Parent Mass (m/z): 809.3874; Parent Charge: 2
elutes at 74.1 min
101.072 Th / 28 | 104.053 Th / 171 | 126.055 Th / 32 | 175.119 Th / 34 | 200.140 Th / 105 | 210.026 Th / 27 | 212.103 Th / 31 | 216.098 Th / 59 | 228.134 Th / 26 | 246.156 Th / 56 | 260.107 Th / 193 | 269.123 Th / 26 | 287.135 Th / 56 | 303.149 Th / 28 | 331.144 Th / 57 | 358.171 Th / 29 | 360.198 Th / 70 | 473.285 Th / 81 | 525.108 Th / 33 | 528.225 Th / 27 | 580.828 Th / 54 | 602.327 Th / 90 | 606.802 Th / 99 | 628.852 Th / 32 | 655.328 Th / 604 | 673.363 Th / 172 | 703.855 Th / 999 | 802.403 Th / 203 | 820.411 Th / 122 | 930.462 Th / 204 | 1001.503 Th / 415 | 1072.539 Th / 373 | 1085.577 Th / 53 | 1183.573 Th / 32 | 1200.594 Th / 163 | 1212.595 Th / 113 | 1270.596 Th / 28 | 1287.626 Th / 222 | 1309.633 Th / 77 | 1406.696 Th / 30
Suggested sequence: AGMASQAAQEAEINAR
Conf.: 99%
Not ruled out: none
Mods: none
Molecular formula: C64H108N22O25S
Precursor mass error: +1.6 ppm
Cleavages seen: 13 of 15
Organism: Homo sapiens
Measured neutral mass: 1616.760 Da
Order taken from the database: A1-M3
Fragment assignments: 101.072 a2, 104.053 imm. M, 175.119 y1, 200.140 IN-CO internal, 216.098 SQ internal, 228.134 IN internal, 246.156 y2, 260.107 b3, 269.123 ASQ-H2O internal, 287.135 ASQ internal, 303.149 a4, 331.144 b4, 358.171 ASQA internal, 360.198 y3, 473.285 y4, 528.225 b6-H2O, 602.327 y5, 673.363 y6, 802.403 y7, 930.462 y8, 1001.503 y9, 1072.539 y10, 1183.573 y11-NH3, 1200.594 y11, 1270.596 y12-NH3, 1287.626 y12

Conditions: This one is from Homo sapiens. Recorded for this sample: material: cultured cells; method: SILAC triplex (light, medium, heavy), Q Exactive HCD DDA; mixed cell types: embryonic stem cells, embryonic stem cell-derived MSC, bone marrow-derived MSC; extract: chromatin-bound protein fraction; fraction: 2. Fragmentation by HCD.